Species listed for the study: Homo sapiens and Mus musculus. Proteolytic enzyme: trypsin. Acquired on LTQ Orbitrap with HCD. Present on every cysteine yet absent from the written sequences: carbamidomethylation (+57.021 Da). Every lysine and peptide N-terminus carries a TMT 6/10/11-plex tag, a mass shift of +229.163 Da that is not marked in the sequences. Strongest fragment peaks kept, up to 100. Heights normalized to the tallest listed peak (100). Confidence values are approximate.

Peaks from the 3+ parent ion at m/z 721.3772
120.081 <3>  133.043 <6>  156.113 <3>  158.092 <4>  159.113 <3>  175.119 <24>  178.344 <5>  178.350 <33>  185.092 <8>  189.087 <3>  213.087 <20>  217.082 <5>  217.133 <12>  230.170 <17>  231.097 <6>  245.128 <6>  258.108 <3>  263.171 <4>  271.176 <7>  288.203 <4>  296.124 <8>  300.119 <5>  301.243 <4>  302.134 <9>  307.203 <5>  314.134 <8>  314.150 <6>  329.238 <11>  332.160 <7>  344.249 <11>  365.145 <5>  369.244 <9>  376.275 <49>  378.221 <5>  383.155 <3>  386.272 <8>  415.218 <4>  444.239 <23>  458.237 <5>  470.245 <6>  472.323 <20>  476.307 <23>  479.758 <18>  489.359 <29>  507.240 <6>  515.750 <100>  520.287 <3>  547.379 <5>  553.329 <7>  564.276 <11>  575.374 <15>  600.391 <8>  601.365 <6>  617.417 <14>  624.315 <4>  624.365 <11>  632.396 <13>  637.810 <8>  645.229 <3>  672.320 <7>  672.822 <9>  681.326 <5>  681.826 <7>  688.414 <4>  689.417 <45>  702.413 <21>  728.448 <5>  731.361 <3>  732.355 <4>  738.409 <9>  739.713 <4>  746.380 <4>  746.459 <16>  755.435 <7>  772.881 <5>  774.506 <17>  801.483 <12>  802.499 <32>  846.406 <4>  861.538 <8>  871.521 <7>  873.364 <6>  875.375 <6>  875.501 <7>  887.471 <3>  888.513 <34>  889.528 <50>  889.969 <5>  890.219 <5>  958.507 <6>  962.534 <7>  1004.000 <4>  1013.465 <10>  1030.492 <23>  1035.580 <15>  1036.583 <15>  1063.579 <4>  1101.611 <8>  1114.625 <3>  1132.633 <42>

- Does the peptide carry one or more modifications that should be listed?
  No, none.

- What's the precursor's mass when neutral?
  M = (m/z − 1.00728) × 3 = 2161.110 Da.

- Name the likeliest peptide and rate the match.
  {"RPSANCDPFSVTEALIR": "99%"}

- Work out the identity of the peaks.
  120.08: imm. F
133.04: imm. C(cam)
158.09: y1-NH3
175.12: y1
230.17: intact tag
271.18: y2-NH3
288.20: y2
302.13: internal TEA
314.15: internal PFS-H2O
332.16: internal PFS
378.22: b5^2
386.27: b1
415.22: internal TEAL
458.24: b6^2
472.32: y4
507.24: b7-NH3^2
515.75: b7^2
553.33: b3-NH3
564.28: b8^2
601.37: y5
624.37: b4-NH3
637.81: b9^2
645.23: internal PSANCD
672.32: b10-H2O^2
672.82: b10-H2O^2 isotope
681.33: b10^2
681.83: b10^2 isotope
702.41: y6
738.41: b5-NH3
755.44: b5
801.48: y7
888.51: y8
1013.47: b7-NH3
1030.49: b7
1035.58: y9
1036.58: y9 isotope
1114.63: y10-H2O
1132.63: y10

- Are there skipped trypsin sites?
  Missed cleavages: none.

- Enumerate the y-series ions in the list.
  y1, y2, y4, y5, y6, y7, y8, y9 and y10.

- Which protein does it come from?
  Glutamine synthetase (GLUL, P15104, Homo sapiens), residues 341 to 357.

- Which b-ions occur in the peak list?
  b1, b5, b6, b7, b8, b9 and b10.